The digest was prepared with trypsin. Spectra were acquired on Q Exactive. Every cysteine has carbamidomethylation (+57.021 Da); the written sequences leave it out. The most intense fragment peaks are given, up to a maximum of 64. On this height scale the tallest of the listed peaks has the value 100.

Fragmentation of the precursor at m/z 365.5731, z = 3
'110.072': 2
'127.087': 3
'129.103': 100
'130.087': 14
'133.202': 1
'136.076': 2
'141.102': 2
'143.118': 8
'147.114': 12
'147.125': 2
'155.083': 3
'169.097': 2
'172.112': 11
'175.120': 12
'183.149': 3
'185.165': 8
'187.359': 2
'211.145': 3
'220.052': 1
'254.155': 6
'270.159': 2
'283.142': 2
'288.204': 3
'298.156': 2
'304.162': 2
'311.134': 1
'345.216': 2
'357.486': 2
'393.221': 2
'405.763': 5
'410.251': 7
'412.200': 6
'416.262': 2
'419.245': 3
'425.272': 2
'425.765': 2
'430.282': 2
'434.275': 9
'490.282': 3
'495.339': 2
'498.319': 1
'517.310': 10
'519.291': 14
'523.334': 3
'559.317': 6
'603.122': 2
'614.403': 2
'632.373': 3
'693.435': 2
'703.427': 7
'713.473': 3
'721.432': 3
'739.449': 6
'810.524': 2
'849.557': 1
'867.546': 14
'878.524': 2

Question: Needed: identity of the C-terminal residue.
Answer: Residue: lysine (K).

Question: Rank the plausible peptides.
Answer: VKGPVRLPTK
Estimated confidence: confident

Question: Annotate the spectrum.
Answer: 129.103 y1-H2O, 130.087 y1-NH3, 147.114 y1, 211.145 b2-NH3, 345.216 y3, 405.763 y7++, 410.251 internal GPVR, 425.272 y8-H2O++, 425.765 y8-NH3++, 434.275 y8++, 498.319 y9++, 614.403 y5, 713.473 y6, 810.524 y7, 867.546 y8

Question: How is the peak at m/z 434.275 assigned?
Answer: Ion y8++ is the peak at m/z 434.275: the last 8 residues (GPVRLPTK), charge 2+.

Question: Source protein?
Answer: 40S ribosomal protein S20 (NCU06892, Q7S3G1), residues 50 to 59.

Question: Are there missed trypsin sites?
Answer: 2 skipped, after K2 and R6.

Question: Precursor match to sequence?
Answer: The m/z should be 365.5730 in theory, so the error is +0.3 ppm.